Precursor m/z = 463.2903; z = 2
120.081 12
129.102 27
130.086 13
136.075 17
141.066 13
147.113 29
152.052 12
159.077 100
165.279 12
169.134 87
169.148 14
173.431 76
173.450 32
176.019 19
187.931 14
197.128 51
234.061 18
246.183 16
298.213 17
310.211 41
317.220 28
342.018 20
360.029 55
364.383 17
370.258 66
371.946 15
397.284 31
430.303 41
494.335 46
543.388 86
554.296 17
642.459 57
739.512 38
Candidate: DAPVLLAVK [99%]
Modified residues: none | Theoretical neutral mass: 924.5644 Da | Explained intensity: 68% | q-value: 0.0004 | From protein: Cancer-associated gene 1 protein homolog (Cage1, Q5IR70) | Residues: 718-726 | Protein's organism: Mus musculus | Measured neutral mass: 924.566 Da
Peak assignments: [(147.113, "y1"), (246.183, "y2"), (317.220, "y3"), (430.303, "y4"), (543.388, "y5"), (642.459, "y6"), (739.512, "y7"), (370.258, "y7++"), (129.102, "y1-H2O"), (130.086, "y1-NH3"), (159.077, "a2"), (169.134, "internal-PV-CO"), (197.128, "internal-PV"), (298.213, "internal-LLA"), (310.211, "internal-PVL"), (397.284, "internal-VLLA"), (494.335, "internal-PVLLA")]

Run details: The sample under study is from Mus musculus. The sample: material: testis lysate; treatment: SLX/SLXL1 antibody immunoprecipitation. Proteins were subjected to digestion with trypsin. Precursors were fragmented using HCD.